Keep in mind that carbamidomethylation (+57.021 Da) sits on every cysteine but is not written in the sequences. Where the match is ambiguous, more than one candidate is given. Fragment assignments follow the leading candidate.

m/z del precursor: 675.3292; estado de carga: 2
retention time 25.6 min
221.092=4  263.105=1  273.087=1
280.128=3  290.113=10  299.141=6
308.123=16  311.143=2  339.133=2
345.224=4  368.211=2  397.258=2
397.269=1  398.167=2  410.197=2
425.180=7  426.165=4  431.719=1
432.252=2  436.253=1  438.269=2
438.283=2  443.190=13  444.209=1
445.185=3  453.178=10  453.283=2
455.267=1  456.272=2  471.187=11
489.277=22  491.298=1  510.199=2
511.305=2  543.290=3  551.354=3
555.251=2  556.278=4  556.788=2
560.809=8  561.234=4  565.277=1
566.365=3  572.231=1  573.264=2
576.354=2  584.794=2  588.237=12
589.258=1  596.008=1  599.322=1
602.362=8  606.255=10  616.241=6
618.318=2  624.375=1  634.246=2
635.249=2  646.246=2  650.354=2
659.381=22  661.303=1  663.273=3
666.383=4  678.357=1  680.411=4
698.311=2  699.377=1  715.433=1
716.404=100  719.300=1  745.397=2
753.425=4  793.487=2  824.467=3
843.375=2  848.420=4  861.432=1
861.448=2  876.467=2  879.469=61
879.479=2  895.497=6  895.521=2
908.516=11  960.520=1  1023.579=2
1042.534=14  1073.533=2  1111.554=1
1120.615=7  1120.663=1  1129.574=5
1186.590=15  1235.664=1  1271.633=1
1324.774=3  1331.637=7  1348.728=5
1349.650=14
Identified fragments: y3+ +GIR 345.22, y4+ +S 432.25, y5+ +G 489.28, y6+ +L 602.36, y7+ +G 659.38, y8+ +G 716.40, y9+ +Y 879.47, y10+ +Y 1042.53, y11+ +S 1129.57, y11++ 565.28, y12+ +G 1186.59, b2+ +YG 221.09, b3+ +S 308.12, b4+ +Y 471.19, b5+ +Y 634.25, y8-NH3+ 699.38, y9-H2O+ 861.45, y9-NH3++ 431.72, y11-H2O+ 1111.55, y11-H2O++ 556.28, y12-H2O++ 584.79, b3-H2O+ 290.11, b4-H2O+ 453.18, b5-H2O+ 616.24, b8-H2O+ 843.38, a3+ 280.13, a4+ 443.19, a5+ 606.26, prec+ 1349.65
Best candidate: YGSYYGGLGSGIR
Estimated confidence: 0.99
Runners-up: none in contention
Modified residues: none
Molecular formula: C61H88N16O19
Theoretical neutral mass: 1348.6412 Da
Mass error: +2.0 ppm
Backbone bonds with an ion: 10 of 12
Protein match: Keratin-associated protein 19-5 (Krtap19-5, O08632)
Residues: 4-16
Taxon: Mus musculus
Precursor neutral mass: 1348.644 Da
Stretches of unproven order: G11-R13

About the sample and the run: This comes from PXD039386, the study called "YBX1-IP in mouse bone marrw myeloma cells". The sample analysed here came from Mus musculus. The sample: material: bone marrow myeloma cells; treatment: immunoprecipitation with anti-YBX1 antibody; extract: YBX1 immunoprecipitate, in-gel trypsin digest. Digestion enzyme: trypsin. Mass spectrometer Q Exactive HF, fragmentation CID.